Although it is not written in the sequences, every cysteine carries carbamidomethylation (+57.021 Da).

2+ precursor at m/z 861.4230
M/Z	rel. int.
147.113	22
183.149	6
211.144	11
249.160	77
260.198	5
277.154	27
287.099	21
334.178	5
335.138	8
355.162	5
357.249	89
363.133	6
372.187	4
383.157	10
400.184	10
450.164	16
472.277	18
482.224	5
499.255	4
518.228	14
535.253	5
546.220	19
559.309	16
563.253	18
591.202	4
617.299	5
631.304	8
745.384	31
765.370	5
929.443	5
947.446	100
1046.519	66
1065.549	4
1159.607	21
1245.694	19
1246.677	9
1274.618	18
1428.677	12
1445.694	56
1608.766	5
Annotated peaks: 147.113 y1, 260.198 y2, 357.249 y3, 472.277 y4, 559.309 y5, 745.384 y6, 947.446 y8, 1046.519 y9, 1159.607 y10, 1274.618 y11, 1445.694 y13, 1608.766 y14, 277.154 b2, 334.178 b3, 563.253 b5, 929.443 y8-H2O, 1428.677 y13-NH3, 546.220 b5-NH3, 249.160 a2, 535.253 a5, 183.149 internal-PL-CO, 211.144 internal-PL, 287.099 internal-GND, 335.138 internal-YGN, 400.184 internal-GNDL, 450.164 internal-YGND
Peptide matches:
  LYGNDLVSDWSDPLK	0.99
Formula: C78H116N18O26
Mass error: +0.4 ppm
Backbone bonds with an ion: 13 of 14
Precursor neutral mass: 1720.831 Da
Order not shown by the fragments: S8-D9

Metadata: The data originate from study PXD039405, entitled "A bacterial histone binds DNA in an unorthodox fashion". The proteins had been digested by trypsin. MS/MS fragmentation: HCD.